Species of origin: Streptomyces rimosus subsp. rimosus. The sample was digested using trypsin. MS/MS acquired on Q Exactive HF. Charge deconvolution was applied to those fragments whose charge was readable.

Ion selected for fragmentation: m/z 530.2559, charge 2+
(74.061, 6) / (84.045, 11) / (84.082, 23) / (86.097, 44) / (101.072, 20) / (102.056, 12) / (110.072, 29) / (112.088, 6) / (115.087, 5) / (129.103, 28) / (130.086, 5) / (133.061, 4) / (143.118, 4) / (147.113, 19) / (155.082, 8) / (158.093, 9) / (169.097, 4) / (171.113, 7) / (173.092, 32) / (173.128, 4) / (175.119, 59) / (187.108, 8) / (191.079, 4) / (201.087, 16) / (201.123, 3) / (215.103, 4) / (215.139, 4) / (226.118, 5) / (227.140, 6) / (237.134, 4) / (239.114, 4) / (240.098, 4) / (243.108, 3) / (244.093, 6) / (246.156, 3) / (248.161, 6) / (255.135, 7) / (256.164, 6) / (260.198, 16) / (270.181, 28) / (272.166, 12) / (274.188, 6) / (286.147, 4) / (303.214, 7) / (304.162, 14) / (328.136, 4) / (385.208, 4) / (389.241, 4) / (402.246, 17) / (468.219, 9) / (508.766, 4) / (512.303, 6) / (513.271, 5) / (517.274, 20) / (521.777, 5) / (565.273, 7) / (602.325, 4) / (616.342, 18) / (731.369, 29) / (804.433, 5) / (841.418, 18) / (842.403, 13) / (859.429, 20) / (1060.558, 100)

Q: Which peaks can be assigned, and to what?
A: 175.12 y_1 +R, 274.19 y_2 +V, 402.25 y_3 +Q, 517.27 y_4 +D, 616.34 y_5 +V, 731.37 y_6 +D, 859.43 y_7 +Q, 201.09 b_2 +AE, 158.09 y_1-NH3, 841.42 y_7-H2O, 842.40 y_7-NH3, 173.09 a_2, 84.05 immonium E-H2O, 101.07 immonium Q, 102.06 immonium E, 112.09 immonium R-NH3

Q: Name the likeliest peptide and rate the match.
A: AEQDVDQVR (very high, 99%)